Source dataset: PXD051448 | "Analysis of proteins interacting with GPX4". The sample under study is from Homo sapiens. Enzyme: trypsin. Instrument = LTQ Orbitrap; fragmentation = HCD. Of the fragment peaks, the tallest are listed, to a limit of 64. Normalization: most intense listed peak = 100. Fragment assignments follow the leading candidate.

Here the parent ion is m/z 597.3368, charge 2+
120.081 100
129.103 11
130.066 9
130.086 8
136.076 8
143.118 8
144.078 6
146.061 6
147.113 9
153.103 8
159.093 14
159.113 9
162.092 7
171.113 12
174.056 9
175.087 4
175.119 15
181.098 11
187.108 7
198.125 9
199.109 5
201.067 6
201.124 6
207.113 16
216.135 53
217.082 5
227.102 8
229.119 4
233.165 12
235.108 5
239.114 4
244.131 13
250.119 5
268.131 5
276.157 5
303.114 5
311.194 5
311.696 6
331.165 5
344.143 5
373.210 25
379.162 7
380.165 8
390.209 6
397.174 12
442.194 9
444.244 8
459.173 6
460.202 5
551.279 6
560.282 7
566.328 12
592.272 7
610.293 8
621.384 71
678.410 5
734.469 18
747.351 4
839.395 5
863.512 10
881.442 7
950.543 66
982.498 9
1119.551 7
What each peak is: y5 (621.384); y8 (950.543); a2 (216.135); y6 (734.469); y1 (175.119); b2 (244.131); y7 (863.512); b4-18 (442.194); y5^2 (311.194); b4 (460.202); b3 (331.165)
Best hit: (cam)-SVSELPIVHR [about even]